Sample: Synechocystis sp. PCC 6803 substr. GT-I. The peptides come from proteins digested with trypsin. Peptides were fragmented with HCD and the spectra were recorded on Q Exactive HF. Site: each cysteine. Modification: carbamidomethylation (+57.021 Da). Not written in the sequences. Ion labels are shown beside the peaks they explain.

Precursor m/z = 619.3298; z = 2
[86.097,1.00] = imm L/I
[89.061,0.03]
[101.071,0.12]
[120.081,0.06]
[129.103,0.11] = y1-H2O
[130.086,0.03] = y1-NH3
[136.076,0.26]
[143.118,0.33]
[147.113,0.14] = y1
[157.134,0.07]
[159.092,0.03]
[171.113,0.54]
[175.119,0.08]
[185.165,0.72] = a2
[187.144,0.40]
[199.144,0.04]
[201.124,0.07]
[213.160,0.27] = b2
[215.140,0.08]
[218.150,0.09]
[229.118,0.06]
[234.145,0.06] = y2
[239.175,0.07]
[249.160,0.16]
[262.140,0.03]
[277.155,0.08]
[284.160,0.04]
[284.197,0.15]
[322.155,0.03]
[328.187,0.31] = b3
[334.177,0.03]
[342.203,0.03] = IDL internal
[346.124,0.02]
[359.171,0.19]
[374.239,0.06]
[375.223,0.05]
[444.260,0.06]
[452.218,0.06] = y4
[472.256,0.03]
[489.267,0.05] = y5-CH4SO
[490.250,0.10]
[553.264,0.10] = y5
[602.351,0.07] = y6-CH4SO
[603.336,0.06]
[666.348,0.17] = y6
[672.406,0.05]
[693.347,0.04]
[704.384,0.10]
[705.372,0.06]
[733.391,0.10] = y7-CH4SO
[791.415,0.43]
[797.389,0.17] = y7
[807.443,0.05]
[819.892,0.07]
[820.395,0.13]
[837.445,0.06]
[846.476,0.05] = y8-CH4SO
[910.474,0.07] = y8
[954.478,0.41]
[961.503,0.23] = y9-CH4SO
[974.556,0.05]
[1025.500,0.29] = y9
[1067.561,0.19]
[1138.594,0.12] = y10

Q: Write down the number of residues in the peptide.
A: The peptide is 11 residues long.

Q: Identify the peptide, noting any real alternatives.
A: VIDLMLTM(ox)ASK
Estimated probability: 99%

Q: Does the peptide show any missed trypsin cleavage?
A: No.